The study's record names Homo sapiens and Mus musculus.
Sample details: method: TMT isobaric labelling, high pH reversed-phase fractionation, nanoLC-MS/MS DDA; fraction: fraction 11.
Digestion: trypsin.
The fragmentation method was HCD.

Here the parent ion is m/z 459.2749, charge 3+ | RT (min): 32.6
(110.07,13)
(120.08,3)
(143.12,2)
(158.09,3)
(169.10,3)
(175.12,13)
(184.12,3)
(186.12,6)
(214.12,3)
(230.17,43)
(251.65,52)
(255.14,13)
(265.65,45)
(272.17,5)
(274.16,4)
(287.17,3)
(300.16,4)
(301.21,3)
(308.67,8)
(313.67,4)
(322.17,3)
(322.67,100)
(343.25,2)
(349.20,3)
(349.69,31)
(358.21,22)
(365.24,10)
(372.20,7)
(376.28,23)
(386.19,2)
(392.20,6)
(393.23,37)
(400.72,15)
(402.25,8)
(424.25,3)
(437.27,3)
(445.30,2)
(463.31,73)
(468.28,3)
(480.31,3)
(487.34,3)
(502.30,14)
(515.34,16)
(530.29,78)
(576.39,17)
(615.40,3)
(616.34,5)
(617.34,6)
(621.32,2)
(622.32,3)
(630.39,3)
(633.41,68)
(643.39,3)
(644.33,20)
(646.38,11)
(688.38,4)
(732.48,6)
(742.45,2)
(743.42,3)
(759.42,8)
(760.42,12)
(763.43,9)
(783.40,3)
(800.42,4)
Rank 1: [+229.1629]-YHNVGLSK[+229.1629]
Match confidence: 99%
Elemental formula: C57[13C]8H104N14[15N]2O16; Precursor error: +0.2 ppm; Explained intensity: 68%; Bonds covered: 7 of 7; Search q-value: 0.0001; Neutral mass: 1374.803 Da; Order not shown by the fragments: none
Peak annotations:
(110.07,13) [immonium H]
(120.08,3) [?]
(143.12,2) [?]
(158.09,3) [?]
(169.10,3) [?]
(175.12,13) [?]
(184.12,3) [?]
(186.12,6) [int. NV-CO]
(214.12,3) [int. NV]
(230.17,43) [whole tag]
(251.65,52) [?]
(255.14,13) [?]
(265.65,45) [b2^2]
(272.17,5) [?]
(274.16,4) [?]
(287.17,3) [?]
(300.16,4) [?]
(301.21,3) [?]
(308.67,8) [?]
(313.67,4) [b3-H2O^2]
(322.17,3) [?]
(322.67,100) [b3^2]
(343.25,2) [?]
(349.20,3) [?]
(349.69,31) [?]
(358.21,22) [?]
(365.24,10) [a1]
(372.20,7) [b4^2]
(376.28,23) [y1]
(386.19,2) [?]
(392.20,6) [b5-NH3^2]
(393.23,37) [b1]
(400.72,15) [b5^2]
(402.25,8) [?]
(424.25,3) [?]
(437.27,3) [?]
(445.30,2) [y2-H2O]
(463.31,73) [y2]
(468.28,3) [?]
(480.31,3) [?]
(487.34,3) [?]
(502.30,14) [a2]
(515.34,16) [?]
(530.29,78) [b2]
(576.39,17) [y3]
(615.40,3) [y4-H2O]
(616.34,5) [a3]
(617.34,6) [?]
(621.32,2) [?]
(622.32,3) [?]
(630.39,3) [?]
(633.41,68) [y4]
(643.39,3) [?]
(644.33,20) [b3]
(646.38,11) [?]
(688.38,4) [?]
(732.48,6) [y5]
(742.45,2) [?]
(743.42,3) [?]
(759.42,8) [?]
(760.42,12) [?]
(763.43,9) [?]
(783.40,3) [b5-NH3]
(800.42,4) [b5]